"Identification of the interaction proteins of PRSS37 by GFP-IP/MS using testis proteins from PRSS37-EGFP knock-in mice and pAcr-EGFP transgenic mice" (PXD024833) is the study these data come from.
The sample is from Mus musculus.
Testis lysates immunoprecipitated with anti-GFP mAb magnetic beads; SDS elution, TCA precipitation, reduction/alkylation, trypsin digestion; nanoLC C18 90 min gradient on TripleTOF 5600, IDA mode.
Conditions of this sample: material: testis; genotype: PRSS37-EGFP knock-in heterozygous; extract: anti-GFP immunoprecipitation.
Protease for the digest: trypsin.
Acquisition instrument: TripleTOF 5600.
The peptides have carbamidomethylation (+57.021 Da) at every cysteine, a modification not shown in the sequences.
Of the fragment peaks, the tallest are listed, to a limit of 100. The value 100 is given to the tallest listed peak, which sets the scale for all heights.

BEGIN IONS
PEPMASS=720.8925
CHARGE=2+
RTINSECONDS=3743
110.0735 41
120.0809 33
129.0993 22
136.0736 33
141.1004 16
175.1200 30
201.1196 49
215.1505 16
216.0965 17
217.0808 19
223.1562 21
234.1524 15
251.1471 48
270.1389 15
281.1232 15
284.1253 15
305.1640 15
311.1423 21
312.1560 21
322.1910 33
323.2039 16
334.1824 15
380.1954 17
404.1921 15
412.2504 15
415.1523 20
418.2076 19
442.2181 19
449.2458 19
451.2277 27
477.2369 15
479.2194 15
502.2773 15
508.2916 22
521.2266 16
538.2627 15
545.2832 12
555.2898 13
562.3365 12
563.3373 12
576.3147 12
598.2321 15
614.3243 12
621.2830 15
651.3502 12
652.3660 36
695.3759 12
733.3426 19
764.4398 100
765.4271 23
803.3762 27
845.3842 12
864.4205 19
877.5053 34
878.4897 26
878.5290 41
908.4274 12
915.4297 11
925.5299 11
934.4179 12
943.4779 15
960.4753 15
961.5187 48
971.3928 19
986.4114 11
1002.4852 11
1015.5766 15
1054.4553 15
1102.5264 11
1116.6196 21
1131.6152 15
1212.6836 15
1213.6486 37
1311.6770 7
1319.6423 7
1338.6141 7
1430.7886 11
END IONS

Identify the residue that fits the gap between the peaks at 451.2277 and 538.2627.
Gap of 87.0350 observed, consistent with residue mass 87.0320 for serine (S).

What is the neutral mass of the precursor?
With 1.00728 as the proton mass, (m/z − 1.00728) × 2 = 1439.770 Da.

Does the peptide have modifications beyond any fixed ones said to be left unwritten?
Modifications to report: none.

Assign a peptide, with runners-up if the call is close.
DIPTHLLLSEFR
Match probability: 0.99

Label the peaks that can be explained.
ion	m/z
y(1)	175.1200
y(2)	322.1910
y(3)	451.2277
y(4)	538.2627
y(5)	651.3502
y(6)	764.4398
y(7)	877.5053
y(10)	1212.6836
y(2)-NH3	305.1640
y(4)-NH3	521.2266
a(2)	201.1196
internal-LSEF	477.2369
internal-PTHLL	562.3365
imm. H	110.0735
imm. F	120.0809

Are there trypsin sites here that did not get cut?
None.